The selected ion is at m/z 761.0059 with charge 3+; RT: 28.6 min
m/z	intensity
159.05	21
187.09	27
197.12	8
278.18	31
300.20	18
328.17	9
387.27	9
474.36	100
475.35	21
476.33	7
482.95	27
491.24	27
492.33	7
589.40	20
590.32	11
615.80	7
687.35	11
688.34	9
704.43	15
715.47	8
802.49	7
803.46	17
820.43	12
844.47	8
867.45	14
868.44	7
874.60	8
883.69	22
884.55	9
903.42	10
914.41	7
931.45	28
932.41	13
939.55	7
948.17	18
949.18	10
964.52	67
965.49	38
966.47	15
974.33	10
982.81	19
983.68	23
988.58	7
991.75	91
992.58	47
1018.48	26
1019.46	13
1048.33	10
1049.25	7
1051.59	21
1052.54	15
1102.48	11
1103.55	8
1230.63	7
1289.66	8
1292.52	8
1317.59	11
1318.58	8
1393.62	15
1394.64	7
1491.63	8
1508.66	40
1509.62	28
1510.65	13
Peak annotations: 278.18 y2 | 474.36 y4 | 589.40 y5 | 704.43 y6 | 867.45 y7 | 964.52 y8 | 482.95 y8^2 | 1051.59 y9 | 883.69 y15^2 | 948.17 y16^2 | 991.75 y17^2 | 1048.33 y18^2 | 187.09 b2 | 300.20 b3 | 387.27 b4 | 988.58 b9 | 1102.48 b10 | 1230.63 b11 | 615.80 b11^2 | 1317.59 b12 | 687.35 y6-NH3 | 159.05 a2 | 874.60 b8 or y15-H2O^2 | 475.35 y4 13C | 868.44 y7 13C | 965.49 y8 13C | 1052.54 y9 13C | 1103.55 b10 13C | 1318.58 b12 13C
Putative peptide: DAISESDRNNQSPYDDPVMK [confident, 99%]
Modified residues: none | Formula: C93H145N27O38S | Explained intensity: 57% | Cleavages seen: 13 of 19 | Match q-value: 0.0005 | Neutral mass: 2279.996 Da

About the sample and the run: Digestion was done with trypsin. Peptides were fragmented with HCD and the spectra were recorded on Orbitrap Fusion Lumos. The fragment scans are low resolution (about ±0.5 m/z).